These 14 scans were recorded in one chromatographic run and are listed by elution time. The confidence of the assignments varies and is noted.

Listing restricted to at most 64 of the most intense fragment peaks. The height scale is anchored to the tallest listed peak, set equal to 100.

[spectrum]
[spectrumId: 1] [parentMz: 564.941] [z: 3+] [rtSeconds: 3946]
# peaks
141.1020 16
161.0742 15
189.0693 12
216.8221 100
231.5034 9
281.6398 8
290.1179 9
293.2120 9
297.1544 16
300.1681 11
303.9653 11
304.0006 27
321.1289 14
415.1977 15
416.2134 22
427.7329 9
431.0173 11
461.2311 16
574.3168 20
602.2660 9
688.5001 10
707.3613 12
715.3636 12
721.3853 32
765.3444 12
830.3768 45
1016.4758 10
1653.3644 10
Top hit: GMTPAQADAQFLENAK selected as M+1 [90%]
Matched peaks: a2 at 161.0742, b2 at 189.0693, b3 at 290.1179, internal PAQ at 297.1544, y7-H2O++ at 416.2134, y4 at 461.2311, y5 at 574.3168, y6 at 721.3853

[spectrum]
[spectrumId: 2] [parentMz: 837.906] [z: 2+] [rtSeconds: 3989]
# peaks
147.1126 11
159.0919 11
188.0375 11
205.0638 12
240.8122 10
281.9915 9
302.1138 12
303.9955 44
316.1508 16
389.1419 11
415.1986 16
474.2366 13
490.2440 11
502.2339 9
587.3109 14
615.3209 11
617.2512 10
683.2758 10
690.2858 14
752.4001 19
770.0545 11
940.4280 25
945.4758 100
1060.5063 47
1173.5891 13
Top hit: DLSWLDD[-18.0106]LM[+15.9949]PESKK [20%] or DLSWLDDLM[+15.9949]PE[-18.0106]SKK [10%] or DLSWLDDLM[+15.9949]PES[-18.0106]KK [10%]
Same sequence; the site is what is uncertain.
Matched peaks (best match): y1 at 147.1126, imm(W) at 159.0919, b3 at 316.1508, internal WLD at 415.1986, a4 at 474.2366, b4 at 502.2339, b5 at 615.3209, b8 at 940.4280, y8 at 945.4758, y9 at 1060.5063, y10 at 1173.5891

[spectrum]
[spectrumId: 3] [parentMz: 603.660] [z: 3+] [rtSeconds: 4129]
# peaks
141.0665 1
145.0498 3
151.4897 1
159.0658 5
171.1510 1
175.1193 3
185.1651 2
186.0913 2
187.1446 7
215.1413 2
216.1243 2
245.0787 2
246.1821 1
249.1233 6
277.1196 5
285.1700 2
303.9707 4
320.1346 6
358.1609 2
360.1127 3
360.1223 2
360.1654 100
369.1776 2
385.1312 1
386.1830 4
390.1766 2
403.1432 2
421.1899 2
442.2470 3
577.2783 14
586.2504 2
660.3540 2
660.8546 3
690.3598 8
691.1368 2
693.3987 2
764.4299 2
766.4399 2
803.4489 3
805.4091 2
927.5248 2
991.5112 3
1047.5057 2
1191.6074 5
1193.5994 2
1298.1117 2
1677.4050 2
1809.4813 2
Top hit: FEVLKPTDNASVNFVK selected as M+1 [90%]
Matched peaks: y2 at 246.1821, a2 at 249.1233, b2 at 277.1196, y12++ at 660.3540, y12++ isotope at 660.8546, y6 at 693.3987, y7 at 764.4299, y11 at 1191.6074

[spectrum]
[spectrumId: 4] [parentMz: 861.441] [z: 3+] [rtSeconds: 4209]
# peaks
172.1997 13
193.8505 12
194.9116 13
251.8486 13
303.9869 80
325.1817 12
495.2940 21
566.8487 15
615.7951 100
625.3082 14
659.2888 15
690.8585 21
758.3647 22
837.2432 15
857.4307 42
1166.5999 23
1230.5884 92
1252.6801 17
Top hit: AGVSSDGALVPIGGAVPGQNM[+15.9949]NLANQK selected as M+1 [60%]
Matched peaks: internal PIGGAV at 495.2940, y11++ at 615.7951, b9 at 758.3647, b10 at 857.4307, y11 at 1230.5884

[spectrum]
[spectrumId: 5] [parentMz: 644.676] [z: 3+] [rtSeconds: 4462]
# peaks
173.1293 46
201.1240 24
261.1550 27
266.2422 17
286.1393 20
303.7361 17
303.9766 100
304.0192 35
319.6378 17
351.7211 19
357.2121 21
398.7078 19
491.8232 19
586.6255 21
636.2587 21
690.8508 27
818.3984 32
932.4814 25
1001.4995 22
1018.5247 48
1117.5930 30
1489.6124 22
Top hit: LGDVSQITVSLNNTDLNK selected as M+1 [90%]
Matched peaks: y2 at 261.1550, b3 at 286.1393, y3-NH3 at 357.2121, y7 at 818.3984, y10 at 1117.5930

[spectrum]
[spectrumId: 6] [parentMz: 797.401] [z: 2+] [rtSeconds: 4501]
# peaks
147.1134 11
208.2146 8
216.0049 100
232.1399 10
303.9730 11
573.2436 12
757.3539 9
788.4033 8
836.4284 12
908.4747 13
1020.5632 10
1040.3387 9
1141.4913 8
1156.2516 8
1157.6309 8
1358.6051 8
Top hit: NSSFHIAPMTFNVK selected as M+1 [90%]
Matched peaks: y1 at 147.1134, b5 at 573.2436, b7 at 757.3539, y7 at 836.4284, y9 at 1020.5632, y10 at 1157.6309

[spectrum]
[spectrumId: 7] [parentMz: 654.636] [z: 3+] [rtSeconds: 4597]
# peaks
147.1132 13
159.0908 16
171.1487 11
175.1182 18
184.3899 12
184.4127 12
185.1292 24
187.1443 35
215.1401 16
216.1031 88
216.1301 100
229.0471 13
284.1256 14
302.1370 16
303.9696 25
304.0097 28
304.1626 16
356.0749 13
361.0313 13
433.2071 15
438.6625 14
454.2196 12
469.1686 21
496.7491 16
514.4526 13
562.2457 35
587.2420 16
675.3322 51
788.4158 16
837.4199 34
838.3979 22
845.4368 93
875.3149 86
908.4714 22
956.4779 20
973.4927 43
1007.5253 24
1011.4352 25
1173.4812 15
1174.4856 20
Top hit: HEDSYNELQGLLEEER selected as M+1 [99%]
Matched peaks: y1 at 175.1182, y2 at 304.1626, y3 at 433.2071, b4 at 469.1686, y4 at 562.2457, b10++ at 587.2420, y5 at 675.3322, y6 at 788.4158, y7 at 845.4368, b7 at 875.3149, y8-NH3 at 956.4779, y8 at 973.4927, b10 at 1173.4812, b10 isotope at 1174.4856

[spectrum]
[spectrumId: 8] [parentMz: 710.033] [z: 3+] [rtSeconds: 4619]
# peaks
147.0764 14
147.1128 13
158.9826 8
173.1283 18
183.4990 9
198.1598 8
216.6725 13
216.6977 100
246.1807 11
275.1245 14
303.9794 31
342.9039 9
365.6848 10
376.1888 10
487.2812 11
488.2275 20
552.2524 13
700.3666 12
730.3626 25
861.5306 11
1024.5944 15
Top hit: HHIVNEMNQYNLQLFVK selected as M+1 [99%]
Matched peaks: y1 at 147.1128, y2 at 246.1807, b2 at 275.1245, b6++ at 365.6848, b4 at 487.2812, b8++ at 488.2275, b9++ at 552.2524, b6 at 730.3626, y8 at 1024.5944

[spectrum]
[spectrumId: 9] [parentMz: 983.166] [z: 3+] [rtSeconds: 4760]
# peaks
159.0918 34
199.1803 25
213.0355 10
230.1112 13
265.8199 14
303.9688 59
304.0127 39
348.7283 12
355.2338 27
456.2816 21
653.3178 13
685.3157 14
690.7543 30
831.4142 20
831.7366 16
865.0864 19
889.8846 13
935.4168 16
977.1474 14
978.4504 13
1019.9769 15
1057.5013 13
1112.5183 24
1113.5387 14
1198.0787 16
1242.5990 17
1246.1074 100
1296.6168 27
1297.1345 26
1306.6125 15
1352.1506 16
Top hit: ILQTPGLWESSIQNHGVQLSDNEPQR selected as M+1 [60%]
Matched peaks: imm(W) at 159.0918, a2 at 199.1803, internal QT at 230.1112, b3 at 355.2338, b4 at 456.2816, precursor-NH3+++ at 977.1474, y19++ at 1112.5183, y11 at 1242.5990, y22++ at 1246.1074, y23++ at 1296.6168, y24-NH3++ at 1352.1506

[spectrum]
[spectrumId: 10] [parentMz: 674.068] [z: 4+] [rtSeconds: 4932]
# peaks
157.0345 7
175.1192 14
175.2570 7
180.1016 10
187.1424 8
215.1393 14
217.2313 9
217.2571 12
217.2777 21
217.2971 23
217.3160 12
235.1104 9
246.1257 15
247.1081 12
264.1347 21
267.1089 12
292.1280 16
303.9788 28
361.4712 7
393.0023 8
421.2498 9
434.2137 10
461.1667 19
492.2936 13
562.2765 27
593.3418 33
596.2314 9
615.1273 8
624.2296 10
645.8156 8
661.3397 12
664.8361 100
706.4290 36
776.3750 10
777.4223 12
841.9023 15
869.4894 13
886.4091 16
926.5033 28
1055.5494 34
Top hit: EHPPSYYTHLLTDAGFSDVQVC[+57.0215]R selected as M+1 [90%]
Matched peaks: y1 at 175.1192, b2 at 267.1089, y3 at 434.2137, y4 at 562.2765, y5 at 661.3397, y6 at 776.3750, b15++ at 841.9023

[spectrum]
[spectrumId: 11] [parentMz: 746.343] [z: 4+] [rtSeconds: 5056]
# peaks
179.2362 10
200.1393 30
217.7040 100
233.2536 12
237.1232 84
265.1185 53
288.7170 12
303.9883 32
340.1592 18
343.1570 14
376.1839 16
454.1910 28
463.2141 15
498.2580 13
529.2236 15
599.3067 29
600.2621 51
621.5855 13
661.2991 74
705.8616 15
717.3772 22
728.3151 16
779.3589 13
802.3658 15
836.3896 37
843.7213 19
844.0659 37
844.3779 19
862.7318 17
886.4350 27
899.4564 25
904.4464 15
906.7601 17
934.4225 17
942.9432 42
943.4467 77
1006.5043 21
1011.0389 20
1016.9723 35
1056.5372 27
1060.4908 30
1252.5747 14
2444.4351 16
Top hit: TYMGPGQQSFGGVDFSHEGPGFVTWHR selected as M+1 [90%]
Matched peaks: a2 at 237.1232, b2 at 265.1185, internal GPGQ at 340.1592, y3 at 498.2580, y4 at 599.3067, y14++ at 836.3896, y23+++ at 843.7213, y24+++ at 862.7318, y17-NH3++ at 934.4225, y17++ at 942.9432, y17++ isotope at 943.4467, y9 at 1056.5372

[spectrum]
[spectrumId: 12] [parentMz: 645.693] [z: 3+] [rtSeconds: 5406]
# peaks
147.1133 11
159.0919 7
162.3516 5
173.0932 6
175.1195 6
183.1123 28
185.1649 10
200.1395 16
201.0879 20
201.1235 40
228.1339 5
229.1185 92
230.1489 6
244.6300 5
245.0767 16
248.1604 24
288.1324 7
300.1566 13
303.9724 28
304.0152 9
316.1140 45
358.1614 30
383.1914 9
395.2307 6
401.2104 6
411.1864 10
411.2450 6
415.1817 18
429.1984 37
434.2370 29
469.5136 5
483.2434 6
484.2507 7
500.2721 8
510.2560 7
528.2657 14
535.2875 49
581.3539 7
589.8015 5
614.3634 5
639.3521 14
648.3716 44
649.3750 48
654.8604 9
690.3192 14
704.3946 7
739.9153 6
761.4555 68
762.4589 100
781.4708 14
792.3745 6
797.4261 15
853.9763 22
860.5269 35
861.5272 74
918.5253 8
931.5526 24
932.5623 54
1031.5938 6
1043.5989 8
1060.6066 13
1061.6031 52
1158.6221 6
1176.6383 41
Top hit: QVLDAVNYLHSLGIVHR selected as M+1 [85%] or Q[+0.9840]VLDAVNYLHSLGIVHR [5%]
The extra dalton could be deamidation or an isotope peak.
Matched peaks (best match): y1 at 175.1195, a2 at 200.1395, b2 at 228.1339, y3 at 411.2450, b5-NH3 at 510.2560, y5 at 581.3539, precursor-H2O+++ at 639.3521, y11++ at 654.8604, y12++ at 704.3946, y13++ at 739.9153, y7 at 781.4708, y14++ at 797.4261, y15++ at 853.9763, y8 at 918.5253

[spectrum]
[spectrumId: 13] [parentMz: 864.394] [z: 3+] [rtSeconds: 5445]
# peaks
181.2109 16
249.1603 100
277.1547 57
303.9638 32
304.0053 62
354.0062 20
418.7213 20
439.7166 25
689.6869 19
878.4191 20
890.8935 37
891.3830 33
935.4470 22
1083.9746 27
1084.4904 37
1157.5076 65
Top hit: IYFGSEIPHMFMDSGPGSSSSAASK selected as M+1 [60%]
Matched peaks: a2 at 249.1603, b2 at 277.1547, y10++ at 439.7166, y10 at 878.4191, y18++ at 890.8935, y11 at 935.4470, y22++ at 1083.9746, y23++ at 1157.5076

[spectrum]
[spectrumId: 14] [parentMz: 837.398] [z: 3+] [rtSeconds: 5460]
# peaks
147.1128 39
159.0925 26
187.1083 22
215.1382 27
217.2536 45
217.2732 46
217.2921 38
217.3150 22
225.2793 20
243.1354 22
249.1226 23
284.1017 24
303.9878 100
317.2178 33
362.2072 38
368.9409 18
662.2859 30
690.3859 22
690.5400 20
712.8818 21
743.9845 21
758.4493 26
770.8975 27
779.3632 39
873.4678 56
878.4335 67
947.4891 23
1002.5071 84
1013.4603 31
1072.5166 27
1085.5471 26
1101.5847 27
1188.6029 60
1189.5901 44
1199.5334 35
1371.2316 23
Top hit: WNTDNM[+15.9949]LTTEVSVEDQLAEGLK selected as M+1 [90%]
Matched peaks: y1 at 147.1128, imm(W) at 159.0925, b2-NH3 at 284.1017, y3 at 317.2178, y7 at 758.4493, y8 at 873.4678, y9 at 1002.5071, y10 at 1101.5847, y11 at 1188.6029

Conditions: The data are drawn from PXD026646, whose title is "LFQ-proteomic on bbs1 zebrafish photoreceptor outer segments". Species of origin: Danio rerio. Outer segments isolated from dissected retinae, sucrose gradient enrichment, iST kit digestion (trypsin), iRT spike-in; nanoLC C18 (M-Class) on Q Exactive HF-X, DDA top20 HCD, label-free quantification. Sample conditions: material: photoreceptor outer segments (retina); genotype: bbs1 knockout; time: adult, 5 months; extract: sucrose gradient enriched outer segments. The protease used was trypsin. Fragmented using HCD.